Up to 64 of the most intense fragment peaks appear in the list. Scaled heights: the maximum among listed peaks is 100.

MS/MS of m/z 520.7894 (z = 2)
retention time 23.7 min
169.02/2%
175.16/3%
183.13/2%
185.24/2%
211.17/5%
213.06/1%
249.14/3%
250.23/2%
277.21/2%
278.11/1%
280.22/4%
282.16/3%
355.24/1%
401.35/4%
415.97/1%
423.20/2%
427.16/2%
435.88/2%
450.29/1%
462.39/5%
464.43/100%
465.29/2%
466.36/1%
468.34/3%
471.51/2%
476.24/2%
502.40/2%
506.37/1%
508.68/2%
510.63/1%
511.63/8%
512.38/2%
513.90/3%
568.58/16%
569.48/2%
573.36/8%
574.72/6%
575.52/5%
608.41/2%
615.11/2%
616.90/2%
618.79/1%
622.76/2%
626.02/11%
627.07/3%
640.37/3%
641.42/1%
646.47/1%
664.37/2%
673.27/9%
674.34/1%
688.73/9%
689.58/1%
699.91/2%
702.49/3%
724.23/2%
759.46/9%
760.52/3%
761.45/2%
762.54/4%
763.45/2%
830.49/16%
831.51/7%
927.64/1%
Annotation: 175.16 y1, 401.35 y3, 573.36 y5, 702.49 y6, 759.46 y7, 830.49 y8, 464.43 y9^2+, 211.17 b2, 282.16 b3, 468.34 b5, 640.37 b7, 183.13 a2, 511.63 precursor-H2O^2+, 641.42 b7 M+1, 760.52 y7 M+1, 831.51 y8 M+1
Possible identities:
  LPAGEGDILR: confident, 99%
Modified residues: none | Calculated monoisotopic mass: 1039.5662 Da | Matched intensity: 57% | Cleavages seen: 7 of 9 | From protein: Uncharacterized protein (Tb08.28L1.320, Q57YY3) | Protein positions: 343-352 | Order not shown by the fragments: G6-D7

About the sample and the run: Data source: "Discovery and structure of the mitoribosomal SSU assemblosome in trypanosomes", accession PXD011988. The sample was obtained from Trypanosoma brucei brucei TREU927. The sample: strain: TREU927; material: affinity-purified mitoribosomal small subunit assembly intermediate. Digestion protease: trypsin. Acquired on LTQ Orbitrap Elite. Expect fragment mass errors of up to 0.5 m/z.